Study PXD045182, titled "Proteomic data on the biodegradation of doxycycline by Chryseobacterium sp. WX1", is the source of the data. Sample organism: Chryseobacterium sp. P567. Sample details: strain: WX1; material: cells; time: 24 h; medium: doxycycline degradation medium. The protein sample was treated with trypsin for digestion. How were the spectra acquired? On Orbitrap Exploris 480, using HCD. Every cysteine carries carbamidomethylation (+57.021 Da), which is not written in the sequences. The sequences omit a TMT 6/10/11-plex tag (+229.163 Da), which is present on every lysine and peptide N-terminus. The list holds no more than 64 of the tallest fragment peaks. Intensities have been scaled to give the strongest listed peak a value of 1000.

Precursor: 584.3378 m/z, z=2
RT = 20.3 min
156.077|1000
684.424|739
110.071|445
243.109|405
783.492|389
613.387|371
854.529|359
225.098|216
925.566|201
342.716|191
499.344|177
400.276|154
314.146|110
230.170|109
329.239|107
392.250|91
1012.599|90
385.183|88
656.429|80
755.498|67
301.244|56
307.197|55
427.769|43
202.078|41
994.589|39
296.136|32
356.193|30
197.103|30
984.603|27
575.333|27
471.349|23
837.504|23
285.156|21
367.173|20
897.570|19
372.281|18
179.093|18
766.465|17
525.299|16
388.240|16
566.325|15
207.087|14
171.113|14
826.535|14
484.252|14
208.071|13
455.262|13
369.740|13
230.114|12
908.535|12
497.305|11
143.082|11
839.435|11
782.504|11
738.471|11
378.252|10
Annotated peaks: {"Imm-H": 110.071, "AA internal": 143.082, "y1": 156.077, "AV internal": 171.113, "y2-H2O": 225.098, "AAS internal": 230.114, "cleaved tag": 230.170, "y2": 243.109, "AVN internal": 285.156, "y3-H2O": 296.136, "a1": 301.244, "y3": 314.146, "b1": 329.239, "AVNA internal": 356.193, "y4-H2O": 367.173, "a2": 372.281, "y4": 385.183, "b2": 400.276, "a3": 471.349, "y5": 484.252, "b3": 499.344, "p-H2O^2": 575.333, "b4": 613.387, "a5": 656.429, "b5": 684.424, "a6": 755.498, "b6-NH3": 766.465, "b6": 783.492, "a7": 826.535, "b7-NH3": 837.504, "y9": 839.435, "b7": 854.529, "a8": 897.570, "b8-NH3": 908.535, "b8": 925.566, "a9": 984.603, "b9-H2O": 994.589, "b9": 1012.599}
Peptide call: VAVNAVAASH
Confidence in the match: 0.99
Monoisotopic mass: 1166.6611 Da; Precursor error: -0.0 ppm; Matched intensity: 90%; Backbone bonds with an ion: 9 of 9; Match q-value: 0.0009